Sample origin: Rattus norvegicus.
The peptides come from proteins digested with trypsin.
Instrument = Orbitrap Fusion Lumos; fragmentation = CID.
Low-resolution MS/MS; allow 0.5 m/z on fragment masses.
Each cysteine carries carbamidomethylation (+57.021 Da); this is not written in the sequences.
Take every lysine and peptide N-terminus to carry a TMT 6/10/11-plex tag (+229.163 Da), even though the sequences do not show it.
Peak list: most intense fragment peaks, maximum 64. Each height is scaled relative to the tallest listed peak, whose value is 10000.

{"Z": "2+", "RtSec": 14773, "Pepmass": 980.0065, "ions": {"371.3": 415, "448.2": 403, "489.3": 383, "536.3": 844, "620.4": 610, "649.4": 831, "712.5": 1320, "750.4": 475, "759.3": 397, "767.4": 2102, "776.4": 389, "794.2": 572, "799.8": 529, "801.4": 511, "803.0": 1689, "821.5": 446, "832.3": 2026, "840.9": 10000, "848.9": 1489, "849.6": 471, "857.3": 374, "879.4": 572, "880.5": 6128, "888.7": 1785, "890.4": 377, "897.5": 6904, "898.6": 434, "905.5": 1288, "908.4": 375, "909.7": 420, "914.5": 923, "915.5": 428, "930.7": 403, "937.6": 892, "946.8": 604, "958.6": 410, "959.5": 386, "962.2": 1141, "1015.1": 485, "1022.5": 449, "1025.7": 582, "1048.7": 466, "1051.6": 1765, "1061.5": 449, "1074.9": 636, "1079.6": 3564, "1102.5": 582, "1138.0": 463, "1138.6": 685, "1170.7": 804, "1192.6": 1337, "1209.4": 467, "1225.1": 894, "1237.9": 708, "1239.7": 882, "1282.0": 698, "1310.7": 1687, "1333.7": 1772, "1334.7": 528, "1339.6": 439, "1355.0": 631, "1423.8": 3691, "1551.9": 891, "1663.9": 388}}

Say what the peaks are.
mz,ion
448.2,b2
536.3,y4
620.4,b4
649.4,y5
750.4,b5-NH3
767.4,b5
821.5,y7
880.5,b6
908.4,y8
937.6,b7
1022.5,y9
1051.6,b8
1061.5,y10-H2O
1079.6,y10
1138.6,b9
1192.6,y11
1239.7,b10
1310.7,b11
1339.6,y12
1423.8,b12
1551.9,b13
1663.9,b14-NH3

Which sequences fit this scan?
MSATFIGNSTAIQELF (0.99)

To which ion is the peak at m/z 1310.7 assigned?
At m/z 1310.7 the ion is b11, which denotes the first 11 residues (MSATFIGNSTA), charge 1+.

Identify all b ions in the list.
b2, b4, b5, b6, b7, b8, b9, b10, b11, b12 and b13.

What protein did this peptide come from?
Tubulin beta-4B chain (Tubb4b, Q6P9T8), residues 363 to 378 (shared; other genes: 4).